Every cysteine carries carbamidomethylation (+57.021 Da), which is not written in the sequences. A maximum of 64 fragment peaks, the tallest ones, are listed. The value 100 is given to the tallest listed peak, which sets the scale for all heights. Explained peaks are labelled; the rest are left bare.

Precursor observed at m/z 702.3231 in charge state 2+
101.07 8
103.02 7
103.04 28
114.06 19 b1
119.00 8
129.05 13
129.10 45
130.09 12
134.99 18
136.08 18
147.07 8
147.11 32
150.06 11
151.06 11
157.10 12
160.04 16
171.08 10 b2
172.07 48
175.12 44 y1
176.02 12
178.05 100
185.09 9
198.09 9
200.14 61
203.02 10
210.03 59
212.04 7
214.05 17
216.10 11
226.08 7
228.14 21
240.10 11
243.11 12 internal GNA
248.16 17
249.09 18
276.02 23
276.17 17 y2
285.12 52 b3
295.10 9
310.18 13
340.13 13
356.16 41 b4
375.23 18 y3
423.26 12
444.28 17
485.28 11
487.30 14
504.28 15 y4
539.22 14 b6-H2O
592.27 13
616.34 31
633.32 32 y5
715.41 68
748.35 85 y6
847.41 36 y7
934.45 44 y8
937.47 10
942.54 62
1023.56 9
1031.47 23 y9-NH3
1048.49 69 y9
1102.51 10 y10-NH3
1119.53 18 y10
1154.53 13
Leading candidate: (+42.01)-AGNANSVDEEVTR, probability 0.99
Mods: acetylation on the N-terminus
Precursor error: -0.6 ppm
Explained intensity: 36%
Cleavages seen: 12 of 12
Source protein: Tyrosine-protein phosphatase YVH1 (YVH1, Q02256)
Residues: 2-14
Organism: Saccharomyces cerevisiae
Measured neutral mass: 1402.632 Da

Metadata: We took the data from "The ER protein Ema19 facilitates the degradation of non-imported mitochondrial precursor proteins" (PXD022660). Organisms in this study: Chlamydomonas reinhardtii and Saccharomyces cerevisiae. Conditions of this sample: material: cell lysate; medium: full medium with 2% glucose; extract: GFP-Trap co-immunoprecipitation, on-bead tryptic digest. enzyme=trypsin. For these measurements the instrument was Q Exactive HF. Multiply charged fragments may be listed at their singly charged m/z, since the data were charge-deconvoluted.